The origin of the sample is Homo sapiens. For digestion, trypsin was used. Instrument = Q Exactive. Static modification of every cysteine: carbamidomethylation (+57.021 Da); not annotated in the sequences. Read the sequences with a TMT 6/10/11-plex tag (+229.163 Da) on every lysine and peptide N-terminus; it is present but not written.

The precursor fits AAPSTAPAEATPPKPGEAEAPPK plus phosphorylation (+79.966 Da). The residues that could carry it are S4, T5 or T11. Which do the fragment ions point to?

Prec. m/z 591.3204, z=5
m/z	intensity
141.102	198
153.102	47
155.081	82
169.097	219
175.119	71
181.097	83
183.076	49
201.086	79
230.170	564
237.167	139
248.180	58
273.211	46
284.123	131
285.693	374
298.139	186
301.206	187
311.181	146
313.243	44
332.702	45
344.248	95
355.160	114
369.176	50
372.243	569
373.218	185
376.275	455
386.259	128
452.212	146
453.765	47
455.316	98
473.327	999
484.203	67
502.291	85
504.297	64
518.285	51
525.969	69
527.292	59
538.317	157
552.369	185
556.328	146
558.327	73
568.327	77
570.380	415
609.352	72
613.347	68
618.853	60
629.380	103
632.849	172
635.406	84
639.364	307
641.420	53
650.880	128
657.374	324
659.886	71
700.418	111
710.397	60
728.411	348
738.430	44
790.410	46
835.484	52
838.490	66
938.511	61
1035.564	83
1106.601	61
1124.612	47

The modified site is T11, giving AAPSTAPAEAT(ph)PPKPGEAEAPPK. The modification must be on T11, not on T5, to fit b5 at 657.374 and b6 at 728.411. Ion(s) b4 at 556.328, b5 at 657.374 and b6 at 728.411: match for T11, no match for S4.

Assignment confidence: 99%
Fragment assignments: 376.275 [y1]; 473.327 [y2]; 237.167 [y2++]; 570.380 [y3]; 285.693 [y3++]; 641.420 [y4]; 1124.612 [y9]; 838.490 [y12++]; 301.206 [b1]; 372.243 [b2]; 556.328 [b4]; 657.374 [b5]; 728.411 [b6]; 455.316 [y2-H2O]; 552.369 [y3-H2O]; 1106.601 [y9-H2O]; 538.317 [b4-H2O]; 639.364 [b5-H2O]; 710.397 [b6-H2O]; 273.211 [a1]; 344.248 [a2]; 629.380 [a5]; 700.418 [a6]; 141.102 [AP-CO internal]; 155.081 [PG internal]; 169.097 [AP internal]; 183.076 [AE-H2O internal]; 201.086 [AE internal]; 284.123 [PGE internal]; 298.139 [PAE internal]; 355.160 [PGEA internal]; 369.176 [APAE internal]; 484.203 [PGEAE internal]; 738.430 [PKPGE internal]; 835.484 [PPKPGE internal]; 230.170 [tag ion]